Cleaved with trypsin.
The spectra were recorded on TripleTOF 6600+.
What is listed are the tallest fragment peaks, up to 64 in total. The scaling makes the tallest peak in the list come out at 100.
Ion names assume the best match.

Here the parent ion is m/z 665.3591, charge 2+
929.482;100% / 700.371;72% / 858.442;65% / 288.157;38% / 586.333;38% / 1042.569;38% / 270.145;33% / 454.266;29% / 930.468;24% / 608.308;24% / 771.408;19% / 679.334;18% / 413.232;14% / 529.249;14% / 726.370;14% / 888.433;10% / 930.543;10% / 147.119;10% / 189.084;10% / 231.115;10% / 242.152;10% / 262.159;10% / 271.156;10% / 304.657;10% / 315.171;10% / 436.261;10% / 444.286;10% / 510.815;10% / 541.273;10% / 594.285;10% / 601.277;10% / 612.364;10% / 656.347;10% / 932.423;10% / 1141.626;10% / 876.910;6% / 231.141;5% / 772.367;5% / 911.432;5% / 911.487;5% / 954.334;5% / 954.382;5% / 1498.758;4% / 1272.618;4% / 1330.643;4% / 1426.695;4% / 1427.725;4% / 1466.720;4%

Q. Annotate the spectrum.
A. 929.482 (y9) | 700.371 (y6) | 858.442 (y8) | 288.157 (b3) | 586.333 (y5) | 1042.569 (y10) | 270.145 (b3-H2O) | 454.266 (b5-H2O) | 771.408 (y7) | 726.370 (b8-H2O) | 189.084 (b2) | 656.347 (prec-H2O^2) | 1141.626 (y11) | 911.487 (y9-H2O)

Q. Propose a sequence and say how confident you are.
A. TSVLASANPINSR
Confidence: very high, 99%

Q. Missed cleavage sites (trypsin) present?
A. No, none.